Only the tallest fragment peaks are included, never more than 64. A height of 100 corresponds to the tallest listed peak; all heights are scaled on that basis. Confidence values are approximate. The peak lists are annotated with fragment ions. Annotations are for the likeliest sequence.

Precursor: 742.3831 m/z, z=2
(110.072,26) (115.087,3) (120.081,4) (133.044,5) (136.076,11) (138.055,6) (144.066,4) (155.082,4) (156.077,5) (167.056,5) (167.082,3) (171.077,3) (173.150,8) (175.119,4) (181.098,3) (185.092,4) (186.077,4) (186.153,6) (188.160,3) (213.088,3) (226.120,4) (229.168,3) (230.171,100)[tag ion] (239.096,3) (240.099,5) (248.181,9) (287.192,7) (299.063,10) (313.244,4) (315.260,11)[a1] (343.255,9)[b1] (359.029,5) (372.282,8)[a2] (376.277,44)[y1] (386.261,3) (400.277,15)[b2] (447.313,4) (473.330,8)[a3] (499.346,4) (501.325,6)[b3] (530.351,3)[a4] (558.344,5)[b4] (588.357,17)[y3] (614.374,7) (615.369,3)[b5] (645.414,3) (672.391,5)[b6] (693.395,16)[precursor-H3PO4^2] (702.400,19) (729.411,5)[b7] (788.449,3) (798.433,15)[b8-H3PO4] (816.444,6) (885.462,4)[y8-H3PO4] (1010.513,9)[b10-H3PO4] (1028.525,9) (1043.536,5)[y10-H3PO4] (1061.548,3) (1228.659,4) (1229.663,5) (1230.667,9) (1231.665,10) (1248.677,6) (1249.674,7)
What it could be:
- [TMT6plex]-LGTGGGGS[Phospho]PDK[TMT6plex], probability 99%
PTMs: a TMT 6/10/11-plex tag on the N-terminus, phosphorylation on S8 and a TMT 6/10/11-plex tag on K11
Elemental formula: C54[13C]8H105N14[15N]2O23P
Calculated mass: 1482.7485 Da
Precursor error: +2.1 ppm
Bond coverage: 9 of 10
Taxon: Mus musculus
Order taken from the database: P9-D10

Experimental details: The sample derives from Mus musculus. Recorded for this sample: strain: C57BL/6J; material: pancreatic islets.